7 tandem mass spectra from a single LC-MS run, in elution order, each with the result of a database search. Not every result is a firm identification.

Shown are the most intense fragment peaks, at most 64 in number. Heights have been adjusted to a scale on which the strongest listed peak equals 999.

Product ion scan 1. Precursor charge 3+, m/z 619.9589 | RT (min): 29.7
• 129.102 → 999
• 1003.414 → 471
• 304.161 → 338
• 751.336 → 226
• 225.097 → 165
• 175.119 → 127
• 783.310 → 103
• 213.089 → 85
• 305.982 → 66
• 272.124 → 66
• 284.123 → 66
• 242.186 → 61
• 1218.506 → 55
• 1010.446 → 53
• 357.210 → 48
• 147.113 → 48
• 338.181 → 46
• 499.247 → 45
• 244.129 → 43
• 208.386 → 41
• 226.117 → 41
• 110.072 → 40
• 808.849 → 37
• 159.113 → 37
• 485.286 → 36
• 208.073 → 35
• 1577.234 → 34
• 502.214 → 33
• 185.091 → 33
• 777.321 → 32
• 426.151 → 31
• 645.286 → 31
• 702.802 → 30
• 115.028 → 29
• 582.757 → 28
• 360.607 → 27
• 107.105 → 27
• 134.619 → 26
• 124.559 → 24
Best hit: IKDPDASKPED[+57.0215]WDER (very low); or IKDPDASKPEDWD[+57.0215]ER (very low)
The doubt is over which residue is modified.
Peak assignments for the first candidate: y7 1003.414, y2 304.161, y12²⁺ 751.336, y1 175.119, PDA internal 284.123, b2 242.186, b3 357.210, PDASK internal 499.247, y13²⁺ 808.849, y7²⁺ 502.214, y5 777.321, y10²⁺ 645.286, y11²⁺ 702.802

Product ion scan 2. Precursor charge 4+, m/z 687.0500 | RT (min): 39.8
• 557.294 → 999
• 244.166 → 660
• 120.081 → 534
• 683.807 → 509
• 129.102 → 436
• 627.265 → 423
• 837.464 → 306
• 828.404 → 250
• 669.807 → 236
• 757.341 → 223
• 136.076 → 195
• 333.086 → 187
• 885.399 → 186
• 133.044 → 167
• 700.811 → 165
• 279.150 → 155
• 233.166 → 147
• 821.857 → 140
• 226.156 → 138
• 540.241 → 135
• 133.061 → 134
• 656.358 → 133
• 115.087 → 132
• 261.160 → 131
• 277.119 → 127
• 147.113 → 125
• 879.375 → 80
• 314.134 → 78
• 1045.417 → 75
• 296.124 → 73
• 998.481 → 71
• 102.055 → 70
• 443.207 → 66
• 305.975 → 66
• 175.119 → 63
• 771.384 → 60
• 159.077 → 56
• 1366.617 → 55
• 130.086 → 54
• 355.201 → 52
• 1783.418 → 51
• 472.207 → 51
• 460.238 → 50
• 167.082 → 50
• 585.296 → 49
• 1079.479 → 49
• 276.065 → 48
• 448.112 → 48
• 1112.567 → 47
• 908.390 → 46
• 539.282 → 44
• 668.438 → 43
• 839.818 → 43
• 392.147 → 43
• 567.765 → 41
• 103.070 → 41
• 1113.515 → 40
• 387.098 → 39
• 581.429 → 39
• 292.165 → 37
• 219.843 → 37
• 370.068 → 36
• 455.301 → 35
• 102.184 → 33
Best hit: no confident match

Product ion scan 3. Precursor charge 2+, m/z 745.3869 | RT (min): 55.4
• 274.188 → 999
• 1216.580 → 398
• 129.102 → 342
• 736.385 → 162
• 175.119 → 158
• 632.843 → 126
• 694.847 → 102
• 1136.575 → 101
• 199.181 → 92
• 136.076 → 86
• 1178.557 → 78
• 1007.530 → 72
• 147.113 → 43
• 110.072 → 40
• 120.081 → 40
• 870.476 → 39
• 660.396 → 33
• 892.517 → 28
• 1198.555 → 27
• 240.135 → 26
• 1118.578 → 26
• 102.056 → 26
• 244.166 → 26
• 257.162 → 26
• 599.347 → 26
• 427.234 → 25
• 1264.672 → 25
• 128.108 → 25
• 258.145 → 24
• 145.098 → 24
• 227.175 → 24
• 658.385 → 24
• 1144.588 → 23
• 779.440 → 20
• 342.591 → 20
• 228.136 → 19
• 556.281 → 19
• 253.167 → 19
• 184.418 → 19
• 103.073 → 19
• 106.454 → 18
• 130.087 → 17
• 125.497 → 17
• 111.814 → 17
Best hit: [+42.0106]-LRDEFEIVGDVR (fairly high)
Mods: acetylation on the N-terminus
Molecular formula: C65H104N18O22
Residues whose order the peaks leave open: L1-R2, F5-E6, I7-D10
Peak assignments: y2 274.188, b10 1216.580, p-H2O²⁺ 736.385, y1 175.119, y10 1178.557, F immonium 120.081, b10-H2O 1198.555, E immonium 102.056, y2-NH3 257.162, b3 427.234, a1 128.108, y6 658.385, b4 556.281

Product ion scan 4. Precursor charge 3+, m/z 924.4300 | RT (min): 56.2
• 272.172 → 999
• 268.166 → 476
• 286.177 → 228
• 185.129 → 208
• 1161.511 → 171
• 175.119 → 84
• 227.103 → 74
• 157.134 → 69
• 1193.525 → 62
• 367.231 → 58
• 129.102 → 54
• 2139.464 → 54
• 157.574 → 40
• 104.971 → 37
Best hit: ALTVPELTQQMFDSKNMM[+15.9949]AAC[+57.0215]DPR selected as M+1 (very low); or ALTVPELTQQMFDSKNM[+15.9949]MAAC[+57.0215]DPR selected as M+1 (very low); or ALTVPELTQQM[+15.9949]FDSKNMMAAC[+57.0215]DPR selected as M+1 (very low)
The doubt is over which residue is modified.
Peak assignments for the first candidate: y2 272.172, b3-H2O 268.166, b3 286.177, b2 185.129, y1 175.119, PE internal 227.103, a2 157.134, y20²⁺ 1193.525, b4-H2O 367.231

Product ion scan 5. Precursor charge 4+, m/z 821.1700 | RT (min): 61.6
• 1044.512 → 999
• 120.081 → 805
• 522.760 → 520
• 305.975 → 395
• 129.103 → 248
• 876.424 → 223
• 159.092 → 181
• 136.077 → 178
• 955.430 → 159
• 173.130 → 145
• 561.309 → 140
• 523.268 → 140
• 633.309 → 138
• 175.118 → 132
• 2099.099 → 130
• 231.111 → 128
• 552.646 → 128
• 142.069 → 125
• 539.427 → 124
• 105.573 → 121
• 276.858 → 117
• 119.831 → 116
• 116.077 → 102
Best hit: TYGFHFTTPALVVEKDAVFIPAGWDNEKK selected as M+1 (low)
Peak assignments: y9 1044.512, F immonium 120.081, y9²⁺ 522.760, y1-H2O 129.103, y7 876.424, W immonium 159.092, Y immonium 136.077, b8 955.430

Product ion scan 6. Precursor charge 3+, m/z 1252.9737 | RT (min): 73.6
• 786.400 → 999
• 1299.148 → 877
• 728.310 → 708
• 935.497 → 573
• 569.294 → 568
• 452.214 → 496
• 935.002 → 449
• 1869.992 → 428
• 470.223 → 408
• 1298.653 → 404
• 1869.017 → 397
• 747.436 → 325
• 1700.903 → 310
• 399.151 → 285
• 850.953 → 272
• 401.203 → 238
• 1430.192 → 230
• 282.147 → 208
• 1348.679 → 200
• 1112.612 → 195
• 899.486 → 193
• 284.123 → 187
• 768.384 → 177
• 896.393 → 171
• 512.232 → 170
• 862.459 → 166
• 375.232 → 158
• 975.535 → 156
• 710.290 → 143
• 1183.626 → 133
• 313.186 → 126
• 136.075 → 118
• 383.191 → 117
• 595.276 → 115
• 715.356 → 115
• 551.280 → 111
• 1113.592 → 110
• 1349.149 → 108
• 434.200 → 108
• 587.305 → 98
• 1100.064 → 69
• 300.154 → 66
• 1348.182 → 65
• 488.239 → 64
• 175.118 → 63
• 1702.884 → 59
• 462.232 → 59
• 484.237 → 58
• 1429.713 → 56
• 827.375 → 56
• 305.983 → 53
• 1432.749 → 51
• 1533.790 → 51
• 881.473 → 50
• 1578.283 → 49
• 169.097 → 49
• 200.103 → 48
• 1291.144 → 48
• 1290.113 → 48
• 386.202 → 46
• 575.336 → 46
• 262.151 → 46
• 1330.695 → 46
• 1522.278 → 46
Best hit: [+42.0106]-GSITSVQAIYVPADDLTDPAPATTFAHLDATTVLSR (fairly high)
Mods: acetylation on the N-terminus
Molecular formula: C166H262N42O57
Residues whose order the peaks leave open: G1-I3, P12-D18, P19-A20, P21-T24, A30-V33
Peak assignments: b8 786.400, y25²⁺ iso1 1299.148, y18²⁺ iso1 935.497, b6-H2O 569.294, y18²⁺ 935.002, b5-H2O 470.223, y25²⁺ 1298.653, y18 1869.017, y7 747.436, y16 1700.903, PADD internal 399.151, y16²⁺ 850.953, b4 401.203, b3-H2O 282.147, y26²⁺ iso1 1348.679, y10 1112.612, b9 899.486, PAD internal 284.123, b8-H2O 768.384, PADDL internal 512.232, y8 862.459, y3 375.232, y9 975.535, y11 1183.626, QAI internal 313.186, Y immonium 136.075, b4-H2O 383.191, b7 715.356, b6 587.305, b3 300.154, y26²⁺ 1348.182, b5 488.239, y1 175.118, y27²⁺ 1429.713, b9-H2O 881.473, PA internal 169.097, QA internal 200.103, y25-NH3²⁺ 1290.113, SVQA internal 386.202, y2 262.151, y12 1330.695

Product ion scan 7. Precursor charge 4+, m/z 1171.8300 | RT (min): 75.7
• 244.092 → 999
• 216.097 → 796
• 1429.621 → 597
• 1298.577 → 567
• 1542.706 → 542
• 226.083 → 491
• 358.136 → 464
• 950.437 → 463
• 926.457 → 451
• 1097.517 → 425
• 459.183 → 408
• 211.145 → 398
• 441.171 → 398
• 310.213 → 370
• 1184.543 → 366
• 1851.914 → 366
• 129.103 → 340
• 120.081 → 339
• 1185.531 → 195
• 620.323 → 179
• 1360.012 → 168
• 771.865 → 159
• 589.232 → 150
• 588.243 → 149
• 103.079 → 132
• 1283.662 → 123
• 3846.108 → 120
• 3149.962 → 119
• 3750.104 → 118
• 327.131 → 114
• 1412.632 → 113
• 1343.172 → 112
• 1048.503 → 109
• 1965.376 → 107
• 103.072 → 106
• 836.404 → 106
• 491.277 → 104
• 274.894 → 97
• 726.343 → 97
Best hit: NENTFLDLTVQQIEHLNKTYNTDVPLVLMNSFNTDEDTKK selected as M+2 (low); or NENTFLDLTVQQIEHLN[+0.9840]KTYNTDVPLVLMNSFNTDEDTKK selected as M+1 (very low); or NENTFLDLTVQQIEHLNKTYN[+0.9840]TDVPLVLMNSFNTDEDTKK selected as M+1 (very low)
The 1 Da shift has two readings: isotope or deamidation.
Peak assignments for the first candidate: b2 244.092, a2 216.097, y12 1429.621, y11 1298.577, y13 1542.706, b2-H2O 226.083, b3 358.136, y8 950.437, y16²⁺ 926.457, y9 1097.517, b4 459.183, PL internal 211.145, b4-H2O 441.171, VPL internal 310.213, y10 1184.543, y16 1851.914, y1-H2O 129.103, F immonium 120.081, y5 620.323, y13²⁺ 771.865, b5-NH3 589.232, b5-H2O 588.243, y33³⁺ 1283.662, b9 1048.503, y7 836.404, y4 491.277

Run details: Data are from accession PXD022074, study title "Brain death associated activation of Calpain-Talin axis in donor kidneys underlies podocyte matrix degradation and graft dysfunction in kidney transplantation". This one is from Homo sapiens. Biopsies homogenised in RIPA with inhibitors; pools of five per outcome separated by SDS-PAGE, lanes cut into horizontal slices, in-gel reduction, alkylation and trypsin digestion; nano-UHPLC-MS/MS on Q Exactive HF, label-free. Proteins were proteolysed with trypsin. Instrument | Q Exactive HF.